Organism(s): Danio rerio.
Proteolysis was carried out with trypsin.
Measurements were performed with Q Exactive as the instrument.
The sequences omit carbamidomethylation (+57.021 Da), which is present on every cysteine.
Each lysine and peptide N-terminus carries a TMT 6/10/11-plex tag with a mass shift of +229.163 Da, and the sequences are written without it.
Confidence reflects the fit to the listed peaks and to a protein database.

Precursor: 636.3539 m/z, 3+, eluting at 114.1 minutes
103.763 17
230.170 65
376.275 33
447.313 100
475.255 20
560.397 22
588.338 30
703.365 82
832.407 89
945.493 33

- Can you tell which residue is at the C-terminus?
  Lysine (K).

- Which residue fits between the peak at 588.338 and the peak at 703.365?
  The two peaks differ by 115.027; this matches aspartate (D), residue mass 115.027.

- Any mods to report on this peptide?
  No, there is none to report.

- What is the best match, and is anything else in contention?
  NMLDELLSSDIAK
Estimated probability: 99%
Other candidates: none

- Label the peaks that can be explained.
  230.170 tag ion, 376.275 y1, 447.313 y2, 475.255 b2, 560.397 y3, 588.338 b3, 703.365 b4, 832.407 b5, 945.493 b6

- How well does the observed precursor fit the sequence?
  We calculate m/z 636.3568, so the error is -4.6 ppm.

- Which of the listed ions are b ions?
  b2, b3, b4, b5 and b6.

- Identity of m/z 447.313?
  The signal at m/z 447.313 is annotated y2: the last 2 residues (AK), charge 1+.